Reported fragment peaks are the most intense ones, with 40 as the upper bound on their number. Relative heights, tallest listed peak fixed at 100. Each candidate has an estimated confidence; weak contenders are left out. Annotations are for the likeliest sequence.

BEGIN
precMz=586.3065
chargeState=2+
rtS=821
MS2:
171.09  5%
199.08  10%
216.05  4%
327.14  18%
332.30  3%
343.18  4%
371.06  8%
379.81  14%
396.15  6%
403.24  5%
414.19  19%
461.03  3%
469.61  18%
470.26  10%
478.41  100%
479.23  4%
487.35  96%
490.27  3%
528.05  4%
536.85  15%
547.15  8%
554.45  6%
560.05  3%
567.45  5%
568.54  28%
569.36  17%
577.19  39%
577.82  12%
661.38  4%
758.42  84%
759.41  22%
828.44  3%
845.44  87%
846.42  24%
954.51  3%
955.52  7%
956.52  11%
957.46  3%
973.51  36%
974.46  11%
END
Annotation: 332.30: y3 +NAK | 403.24: y4 +A | 490.27: y5 +S | 547.15: y6 +G | 661.38: y7 +N | 758.42: y8 +P | 379.81: y8(2+) | 845.44: y9 +S | 973.51: y10 +Q | 487.35: y10(2+) | 536.85: y11(2+) +V | 199.08: b2 +VV | 327.14: b3 +Q | 414.19: b4 +S | 954.51: b10 | 828.44: y9-NH3 | 955.52: y10-H2O | 956.52: y10-NH3 | 478.41: y10-H2O(2+) | 396.15: b4-H2O | 171.09: a2 | 577.19: parent-H2O(2+) | 759.41: y8 isotope | 846.42: y9 isotope | 957.46: y10-NH3 isotope | 974.46: y10 isotope
Shortlist:
  VVQSPNGSANAK	confident
Formula: C48H82N16O18
Calculated monoisotopic mass: 1170.5993 Da
Explained intensity: 84%
Bonds covered: 10 of 11
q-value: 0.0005
Neutral mass: 1170.598 Da

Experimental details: Enzymatic digestion was performed using trypsin. How were the spectra acquired? On LTQ Orbitrap Velos, using CID. Fragment masses are of low resolution, good to about 0.5 m/z.